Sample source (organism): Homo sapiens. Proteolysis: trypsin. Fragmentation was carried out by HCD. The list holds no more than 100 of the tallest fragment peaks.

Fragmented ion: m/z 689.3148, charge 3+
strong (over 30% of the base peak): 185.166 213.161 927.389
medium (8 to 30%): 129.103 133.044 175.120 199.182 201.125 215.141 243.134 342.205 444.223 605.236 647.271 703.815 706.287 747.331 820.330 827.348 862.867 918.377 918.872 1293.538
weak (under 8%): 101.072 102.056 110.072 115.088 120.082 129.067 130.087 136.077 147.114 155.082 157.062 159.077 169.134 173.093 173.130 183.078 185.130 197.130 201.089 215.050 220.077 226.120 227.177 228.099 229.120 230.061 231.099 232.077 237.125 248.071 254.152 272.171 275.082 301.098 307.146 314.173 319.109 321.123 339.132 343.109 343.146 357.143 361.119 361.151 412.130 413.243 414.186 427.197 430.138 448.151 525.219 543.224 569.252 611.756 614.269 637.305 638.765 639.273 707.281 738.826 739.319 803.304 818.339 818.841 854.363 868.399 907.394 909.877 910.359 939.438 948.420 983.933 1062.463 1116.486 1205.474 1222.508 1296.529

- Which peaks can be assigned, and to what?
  {"175.120": "y1 +R", "444.223": "y4 +PGD", "820.330": "y7 +N[Deamidated]TC[Carbamidomethyl]", "948.420": "y8 +K", "1062.463": "y9 +N", "1222.508": "y10 +C[Carbamidomethyl]", "611.756": "y10^2", "1293.538": "y11 +A", "647.271": "y11^2", "703.815": "y12^2 +I", "747.331": "y13^2 +S", "827.348": "y14^2 +C[Carbamidomethyl]", "862.867": "y15^2 +A", "927.389": "y16^2 +E", "983.933": "y17^2 +L", "213.161": "b2 +VL", "342.205": "b3 +E", "413.243": "b4 +A", "427.197": "y4-NH3", "803.304": "y7-NH3", "1205.474": "y10-NH3", "638.765": "y11-NH3^2", "738.826": "y13-NH3^2", "818.339": "y14-H2O^2", "818.841": "y14-NH3^2", "918.377": "y16-H2O^2", "918.872": "y16-NH3^2", "185.166": "a2", "155.082": "PG internal", "173.093": "EA-CO internal", "173.130": "SI-CO internal", "183.078": "EA-H2O internal", "185.130": "IA internal", "201.089": "EA internal", "201.125": "SI internal", "215.141": "LE-CO internal", "220.077": "C[Carbamidomethyl]S-CO internal", "230.061": "C[Carbamidomethyl]S-H2O internal", "232.077": "AC[Carbamidomethyl] internal", "243.134": "LE internal", "248.071": "C[Carbamidomethyl]S internal", "275.082": "C[Carbamidomethyl]N internal", "301.098": "AC[Carbamidomethyl]S-H2O internal", "314.173": "LEA internal", "319.109": "AC[Carbamidomethyl]S internal", "343.109": "EAC[Carbamidomethyl]-H2O internal", "361.119": "EAC[Carbamidomethyl] internal", "448.151": "EAC[Carbamidomethyl]S internal", "102.056": "imm E", "133.044": "imm C(cam)"}

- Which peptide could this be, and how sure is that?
  VLEAC[Carbamidomethyl]SIAC[Carbamidomethyl]NKN[Deamidated]TC[Carbamidomethyl]PGDR
Estimated confidence: almost certain
Other contenders: none close

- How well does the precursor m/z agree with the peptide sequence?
  The mass error is +9.6 ppm, as the calculated m/z is 689.3082.